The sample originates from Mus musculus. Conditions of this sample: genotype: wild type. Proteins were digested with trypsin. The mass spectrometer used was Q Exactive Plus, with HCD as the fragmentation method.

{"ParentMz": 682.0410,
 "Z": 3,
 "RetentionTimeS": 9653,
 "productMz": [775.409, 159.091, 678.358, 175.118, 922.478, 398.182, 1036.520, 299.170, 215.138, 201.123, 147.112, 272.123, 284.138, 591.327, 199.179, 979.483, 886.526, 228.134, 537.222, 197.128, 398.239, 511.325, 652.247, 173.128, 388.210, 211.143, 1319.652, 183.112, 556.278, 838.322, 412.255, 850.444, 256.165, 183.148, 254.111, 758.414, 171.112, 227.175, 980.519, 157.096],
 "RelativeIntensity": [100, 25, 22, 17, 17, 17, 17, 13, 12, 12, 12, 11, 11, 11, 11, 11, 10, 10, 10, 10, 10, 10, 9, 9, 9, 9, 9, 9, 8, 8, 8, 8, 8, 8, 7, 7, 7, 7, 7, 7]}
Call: VGVAAIITPWNFPSAMITR
ID confidence: 99%
Mods: none
Precursor mass error: +1.8 ppm
Matched intensity: 70%
Backbone bonds with an ion: 11 of 18
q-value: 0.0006
From protein: Succinate-semialdehyde dehydrogenase, mitochondrial (Aldh5a1, Q8BWF0)
Residues: 183-201
Observed mass: 2043.101 Da
Residues the ladder does not order: V1-G2, I7-T8, P9-W10, A15-T18
Annotated peaks:
775.409 → y7
159.091 → Imm-W
678.358 → y6
175.118 → y1
922.478 → y8
398.182 → int(PWN)
1036.520 → y9
299.170 → int(GVAA)
215.138 → int(IT)
284.138 → int(PW)
591.327 → y5
199.179 → int(II-28)
228.134 → int(GVA)
197.128 → int(IT-18)
398.239 → b5
511.325 → b6
388.210 → y7^2+
1319.652 → y11
850.444 → y15-18^2+
256.165 → b3
171.112 → int(VA)
227.175 → int(II)
157.096 → b2